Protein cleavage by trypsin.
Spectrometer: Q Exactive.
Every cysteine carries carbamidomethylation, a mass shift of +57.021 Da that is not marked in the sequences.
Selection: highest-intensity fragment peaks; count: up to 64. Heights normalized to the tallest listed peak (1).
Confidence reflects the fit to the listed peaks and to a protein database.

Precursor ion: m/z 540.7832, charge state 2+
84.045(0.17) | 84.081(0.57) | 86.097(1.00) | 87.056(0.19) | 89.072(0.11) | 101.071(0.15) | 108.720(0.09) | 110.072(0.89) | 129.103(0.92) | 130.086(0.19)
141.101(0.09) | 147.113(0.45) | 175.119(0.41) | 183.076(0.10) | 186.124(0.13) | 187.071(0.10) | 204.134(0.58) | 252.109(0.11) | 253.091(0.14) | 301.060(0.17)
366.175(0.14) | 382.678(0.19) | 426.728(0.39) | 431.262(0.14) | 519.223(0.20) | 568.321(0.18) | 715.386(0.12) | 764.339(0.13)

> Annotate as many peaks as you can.
84.081 (immonium K-17), 86.097 (immonium L/I), 87.056 (immonium N), 110.072 (immonium H), 129.103 (y1-18), 130.086 (y1-17), 147.113 (y1), 186.124 (y2-18), 204.134 (y2), 252.109 (int HN), 253.091 (int DH), 366.175 (b3), 382.678 (b6^2+), 426.728 (y7^2+), 431.262 (y4), 568.321 (y5), 715.386 (y6)

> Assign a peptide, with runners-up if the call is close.
LDHFHNLGK (99%)

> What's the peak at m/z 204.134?
m/z 204.134 corresponds to y2, i.e. the last 2 residues (GK), charge 1+.

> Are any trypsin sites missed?
Zero.

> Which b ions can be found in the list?
b3 and b6.

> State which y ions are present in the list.
y1, y2, y4, y5, y6 and y7.